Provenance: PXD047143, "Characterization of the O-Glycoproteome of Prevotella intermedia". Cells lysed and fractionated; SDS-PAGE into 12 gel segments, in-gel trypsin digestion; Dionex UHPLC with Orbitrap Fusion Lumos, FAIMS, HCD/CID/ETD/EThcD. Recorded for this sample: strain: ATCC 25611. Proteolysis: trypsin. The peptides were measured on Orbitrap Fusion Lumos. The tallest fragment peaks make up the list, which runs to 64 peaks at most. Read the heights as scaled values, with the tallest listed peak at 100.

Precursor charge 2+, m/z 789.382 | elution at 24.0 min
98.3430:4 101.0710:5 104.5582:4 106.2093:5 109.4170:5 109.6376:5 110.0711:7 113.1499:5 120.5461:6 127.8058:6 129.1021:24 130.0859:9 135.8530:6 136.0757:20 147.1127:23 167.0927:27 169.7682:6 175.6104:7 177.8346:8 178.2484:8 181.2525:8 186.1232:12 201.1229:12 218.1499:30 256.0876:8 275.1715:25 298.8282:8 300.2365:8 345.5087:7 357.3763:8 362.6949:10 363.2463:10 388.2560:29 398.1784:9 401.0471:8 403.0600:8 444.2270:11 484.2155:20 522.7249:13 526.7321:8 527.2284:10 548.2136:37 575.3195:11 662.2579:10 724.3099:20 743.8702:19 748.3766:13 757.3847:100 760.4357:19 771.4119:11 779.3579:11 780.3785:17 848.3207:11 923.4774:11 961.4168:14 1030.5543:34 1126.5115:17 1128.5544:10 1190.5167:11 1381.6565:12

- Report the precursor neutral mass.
  In daltons, 1576.749, from (m/z − 1.00728) × 2.

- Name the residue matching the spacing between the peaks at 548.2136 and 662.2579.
  A gap of 114.0443 fits asparagine (N), residue mass 114.0429.

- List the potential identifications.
  M[+15.9949]ERN[+0.9840]NEGLTQLGAK
Estimated probability: 90%
Also possible: M[+15.9949]ERNN[+0.9840]EGLTQLGAK 10%
Localization is not certain.

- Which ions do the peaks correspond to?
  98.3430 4 ?
101.0710 5 imm. Q
104.5582 4 ?
106.2093 5 ?
109.4170 5 ?
109.6376 5 ?
110.0711 7 ?
113.1499 5 ?
120.5461 6 ?
127.8058 6 ?
129.1021 24 y1-H2O
130.0859 9 y1-NH3
135.8530 6 ?
136.0757 20 ?
147.1127 23 y1
167.0927 27 ?
169.7682 6 ?
175.6104 7 ?
177.8346 8 ?
178.2484 8 ?
181.2525 8 ?
186.1232 12 ?
201.1229 12 y2-NH3
218.1499 30 y2
256.0876 8 ?
275.1715 25 y3
298.8282 8 ?
300.2365 8 ?
345.5087 7 ?
357.3763 8 ?
362.6949 10 ?
363.2463 10 ?
388.2560 29 y4
398.1784 9 ?
401.0471 8 ?
403.0600 8 ?
444.2270 11 ?
484.2155 20 b4-CH4SO
522.7249 13 b9-H2O²⁺
526.7321 8 ?
527.2284 10 ?
548.2136 37 b4
575.3195 11 ?
662.2579 10 b5
724.3099 20 ?
743.8702 19 ?
748.3766 13 ?
757.3847 100 precursor-CH4SO²⁺
760.4357 19 ?
771.4119 11 ?
779.3579 11 ?
780.3785 17 precursor-H2O²⁺
848.3207 11 b7
923.4774 11 ?
961.4168 14 ?
1030.5543 34 y10
1126.5115 17 b10-CH4SO
1128.5544 10 y11-NH3
1190.5167 11 b10
1381.6565 12 ?

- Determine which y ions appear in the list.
  y1, y2, y3, y4 and y10.